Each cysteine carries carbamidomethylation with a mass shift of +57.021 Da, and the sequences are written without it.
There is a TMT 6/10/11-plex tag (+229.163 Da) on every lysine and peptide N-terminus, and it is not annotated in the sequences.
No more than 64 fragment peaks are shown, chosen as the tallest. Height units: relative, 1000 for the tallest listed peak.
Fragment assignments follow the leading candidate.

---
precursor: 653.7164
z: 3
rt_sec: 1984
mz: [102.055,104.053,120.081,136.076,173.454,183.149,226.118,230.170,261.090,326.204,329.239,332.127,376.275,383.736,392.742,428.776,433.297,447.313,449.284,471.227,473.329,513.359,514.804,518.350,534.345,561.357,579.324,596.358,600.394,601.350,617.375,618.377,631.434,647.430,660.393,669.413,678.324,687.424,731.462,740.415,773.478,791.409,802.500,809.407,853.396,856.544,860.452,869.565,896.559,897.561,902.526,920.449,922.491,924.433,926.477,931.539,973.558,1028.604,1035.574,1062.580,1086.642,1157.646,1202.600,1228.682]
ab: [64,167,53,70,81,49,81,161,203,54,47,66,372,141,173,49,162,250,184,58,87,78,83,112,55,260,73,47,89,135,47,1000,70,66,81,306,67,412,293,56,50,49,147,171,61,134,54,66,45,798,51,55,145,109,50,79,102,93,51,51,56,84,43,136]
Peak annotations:
376.275: y_1
447.313: y_2
561.357: y_3
618.377: y_4
731.462: y_5
802.500: y_6
931.539: y_7
1062.580: y_8
329.239: b_1
513.359: b_3
600.394: b_4
687.424: b_5
897.561: b_7
1028.604: b_8
1157.646: b_9
1228.682: b_10
601.350: y_4-NH3
669.413: b_5-H2O
869.565: a_7
261.090: internal-ME
332.127: internal-MEA
471.227: internal-PIME
102.055: Imm-E
104.053: Imm-M
230.170: intact tag
Best hit: VLASSPIMEAIGNAK 0.99
PTMs: only the fixed ones | Molecular formula: C81[13C]8H153N19[15N]2O25S | Monoisotopic mass: 1958.1276 Da | Matched intensity: 63% | Backbone bonds with an ion: 12 of 14 | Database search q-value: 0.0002 | Source protein: Unconventional myosin-Vb (MYO5B, Q9ULV0) | Precursor neutral mass: 1958.127 Da | Residues the ladder does not order: L2-A3, P6-I7
Likely interfering peptide: IGNTGGMLDNILASK (3+, m/z 654.71): y_3 534.345, y_4 647.430, b_7 860.452, b_10 1202.600

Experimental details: The sample comes from Homo sapiens. Experimental condition: material: sperm from semen; clinical group: normal. Cleaved with trypsin. These are HCD spectra acquired on Orbitrap Fusion.